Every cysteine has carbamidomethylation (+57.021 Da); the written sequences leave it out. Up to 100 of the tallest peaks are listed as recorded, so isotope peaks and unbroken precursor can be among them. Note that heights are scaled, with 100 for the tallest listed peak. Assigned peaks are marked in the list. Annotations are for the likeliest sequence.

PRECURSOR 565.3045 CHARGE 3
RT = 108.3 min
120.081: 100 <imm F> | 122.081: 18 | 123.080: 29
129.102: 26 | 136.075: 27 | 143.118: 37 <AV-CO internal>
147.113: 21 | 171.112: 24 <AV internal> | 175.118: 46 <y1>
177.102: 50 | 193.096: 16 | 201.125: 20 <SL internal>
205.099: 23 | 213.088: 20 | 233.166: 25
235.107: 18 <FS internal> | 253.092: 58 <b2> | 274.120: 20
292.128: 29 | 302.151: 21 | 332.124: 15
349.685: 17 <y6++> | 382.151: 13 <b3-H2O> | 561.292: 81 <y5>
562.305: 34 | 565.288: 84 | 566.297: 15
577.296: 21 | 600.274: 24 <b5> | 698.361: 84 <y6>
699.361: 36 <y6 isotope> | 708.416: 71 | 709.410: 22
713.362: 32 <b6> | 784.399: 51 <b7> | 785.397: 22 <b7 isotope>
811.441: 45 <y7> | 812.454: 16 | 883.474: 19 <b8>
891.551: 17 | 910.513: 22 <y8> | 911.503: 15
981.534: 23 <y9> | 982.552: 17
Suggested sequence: HDFSLLAVLHSIGER
How sure: 99%
Modified residues: none; Formula: C76H120N22O22; Precursor mass error: -1.8 ppm; Matched intensity: 54%; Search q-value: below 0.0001; Residues whose order the peaks leave open: H1-D2, F3-L5, S11-E14

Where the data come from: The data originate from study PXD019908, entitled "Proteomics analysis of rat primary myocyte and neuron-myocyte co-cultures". Sample source (organism): Rattus norvegicus. The protein sample was treated with trypsin for digestion. Instrument used: Q Exactive.